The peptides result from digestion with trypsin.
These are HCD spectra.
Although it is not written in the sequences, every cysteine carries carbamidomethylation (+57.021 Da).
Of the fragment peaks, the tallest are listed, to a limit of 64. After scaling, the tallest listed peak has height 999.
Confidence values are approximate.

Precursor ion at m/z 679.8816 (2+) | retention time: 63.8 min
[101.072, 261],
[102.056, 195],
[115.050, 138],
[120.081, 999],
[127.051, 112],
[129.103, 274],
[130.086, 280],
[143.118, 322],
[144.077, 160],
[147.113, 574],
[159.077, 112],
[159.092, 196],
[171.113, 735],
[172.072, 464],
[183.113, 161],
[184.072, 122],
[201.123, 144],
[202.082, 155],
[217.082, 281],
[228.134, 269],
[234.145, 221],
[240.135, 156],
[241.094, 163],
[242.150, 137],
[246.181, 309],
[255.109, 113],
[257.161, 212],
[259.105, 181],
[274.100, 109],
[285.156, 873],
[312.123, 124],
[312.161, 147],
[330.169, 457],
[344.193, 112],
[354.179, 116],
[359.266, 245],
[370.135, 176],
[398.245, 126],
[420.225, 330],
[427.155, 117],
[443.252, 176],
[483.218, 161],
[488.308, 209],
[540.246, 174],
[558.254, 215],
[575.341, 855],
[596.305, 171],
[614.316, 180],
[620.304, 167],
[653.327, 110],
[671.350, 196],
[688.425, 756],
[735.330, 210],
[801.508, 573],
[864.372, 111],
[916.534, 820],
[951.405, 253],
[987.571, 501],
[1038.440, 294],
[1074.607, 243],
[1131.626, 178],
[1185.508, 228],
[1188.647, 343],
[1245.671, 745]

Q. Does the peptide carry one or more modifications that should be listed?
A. No, nothing to report.

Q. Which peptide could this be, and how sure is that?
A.
- LGGGSADLLSELVK 99%

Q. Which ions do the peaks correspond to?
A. {"imm E": 102.056, "internal-GG": 115.050, "y1-H2O": 129.103, "y1-NH3": 130.086, "a2": 143.118, "y1": 147.113, "internal-SA": 159.077, "b2": 171.113, "internal-GGG": 172.072, "internal-LS-H2O": 183.113, "internal-GGS-H2O": 184.072, "internal-LS": 201.123, "internal-GGS": 202.082, "internal-SE": 217.082, "b3": 228.134, "y2": 246.181, "a4": 257.161, "internal-GGGS": 259.105, "b4": 285.156, "internal-LSE": 330.169, "b5-H2O": 354.179, "y3": 359.266, "internal-LLSE": 443.252, "y4": 488.308, "b7-H2O": 540.246, "b7": 558.254, "y5": 575.341, "b8-H2O": 653.327, "y6": 688.425, "y7": 801.508, "y8": 916.534, "y9": 987.571, "y10": 1074.607, "y11": 1131.626, "y12": 1188.647, "y13": 1245.671}